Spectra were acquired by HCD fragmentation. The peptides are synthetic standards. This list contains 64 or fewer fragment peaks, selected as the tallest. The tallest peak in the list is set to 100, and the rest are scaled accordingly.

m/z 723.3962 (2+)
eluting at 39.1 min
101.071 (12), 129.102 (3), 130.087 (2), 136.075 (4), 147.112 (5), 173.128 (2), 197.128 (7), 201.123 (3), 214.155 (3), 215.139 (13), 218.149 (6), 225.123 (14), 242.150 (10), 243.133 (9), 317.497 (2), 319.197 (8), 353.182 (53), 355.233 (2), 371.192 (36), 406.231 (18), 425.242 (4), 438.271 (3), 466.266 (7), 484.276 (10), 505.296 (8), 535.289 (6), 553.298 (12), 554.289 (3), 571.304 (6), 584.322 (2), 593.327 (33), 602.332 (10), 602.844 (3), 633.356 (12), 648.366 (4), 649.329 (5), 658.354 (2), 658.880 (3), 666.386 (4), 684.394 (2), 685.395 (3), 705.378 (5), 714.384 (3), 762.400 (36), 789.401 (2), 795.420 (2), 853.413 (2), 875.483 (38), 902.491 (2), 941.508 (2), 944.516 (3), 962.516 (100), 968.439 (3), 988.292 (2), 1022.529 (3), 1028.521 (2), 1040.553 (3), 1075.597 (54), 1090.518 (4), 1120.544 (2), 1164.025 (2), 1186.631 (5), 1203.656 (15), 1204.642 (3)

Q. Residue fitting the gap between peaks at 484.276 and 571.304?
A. A residue mass of 87.032, that of serine (S), matches the observed gap of 87.028.

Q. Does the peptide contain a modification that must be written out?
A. No, nothing to report.

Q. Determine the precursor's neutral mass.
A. The m/z less the proton mass (1.00728), all multiplied by 2, is 1444.778 Da.

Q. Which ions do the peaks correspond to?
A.
  147.112 y1+ +K
  218.149 y2+ +A
  319.197 y3+ +T
  406.231 y4+ +S
  505.296 y5+ +V
  633.356 y6+ +Q
  762.400 y7+ +E
  875.483 y8+ +L
  962.516 y9+ +S
  1075.597 y10+ +L
  1203.656 y11+ +Q
  602.332 y11++
  658.880 y12++ +L
  243.133 b2+ +EL
  371.192 b3+ +Q
  484.276 b4+ +L
  571.304 b5+ +S
  684.394 b6+ +L
  1040.553 b9+ +EQV
  129.102 y1-H2O+
  130.087 y1-NH3+
  201.123 y2-NH3+
  1186.631 y11-NH3+
  593.327 y11-H2O++
  225.123 b2-H2O+
  353.182 b3-H2O+
  466.266 b4-H2O+
  553.298 b5-H2O+
  666.386 b6-H2O+
  795.420 b7-H2O+
  215.139 a2+
  714.384 prec-H2O++
  214.155 int(LQ-CO)
  242.150 int(LQ)
  355.233 int(LQL)
  101.071 immonium Q

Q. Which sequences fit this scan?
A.
  ELQLSLEQVSTAK (99%)

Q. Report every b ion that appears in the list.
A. b2, b3, b4, b5, b6 and b9.

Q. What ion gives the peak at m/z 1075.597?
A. Peak at m/z 1075.597, assigned y10+: the last 10 residues (LSLEQVSTAK), charge 1+.